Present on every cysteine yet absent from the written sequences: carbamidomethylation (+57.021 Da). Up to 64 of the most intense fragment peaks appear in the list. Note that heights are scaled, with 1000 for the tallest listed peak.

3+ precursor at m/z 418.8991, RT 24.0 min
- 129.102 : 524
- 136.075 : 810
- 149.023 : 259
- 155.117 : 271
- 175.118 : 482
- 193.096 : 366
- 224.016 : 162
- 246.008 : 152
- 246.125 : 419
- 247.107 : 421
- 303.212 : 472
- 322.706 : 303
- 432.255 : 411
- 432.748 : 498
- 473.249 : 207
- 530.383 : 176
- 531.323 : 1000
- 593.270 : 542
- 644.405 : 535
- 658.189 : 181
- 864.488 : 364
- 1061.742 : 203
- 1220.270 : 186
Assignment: QYVGYLVEKR (confidence 0.99)
PTMs: none | Chemical formula: C58H91N15O16 | Precursor mass error: -1.1 ppm | Bonds covered: 6 of 9 | Protein match: Acyltransferase plsB1 (MSMEI_4586, I7FQL6) | Protein positions: 331-340 | Neutral mass: 1253.675 Da | Order taken from the database: Q1-V3, G4-Y5
Annotated peaks:
ion	m/z
imm. Y	136.075
y1	175.118
y2	303.212
y5++	322.706
y3	432.255
y7++	432.748
y4	531.323
b5-H2O	593.270
y5	644.405
y7	864.488

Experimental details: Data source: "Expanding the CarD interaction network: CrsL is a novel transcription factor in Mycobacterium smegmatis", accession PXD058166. Taxon: Mycolicibacterium smegmatis. Recorded for this sample: material: cells; genotype: wild type (untagged); time: stationary phase (24 h); medium: Middlebrook 7H9 with 0.2% glycerol and 0.05% Tween 80; extract: anti-FLAG immunoprecipitation eluate. The proteins were cleaved with trypsin. Tandem mass spectra were obtained on Orbitrap Fusion Lumos by means of HCD fragmentation.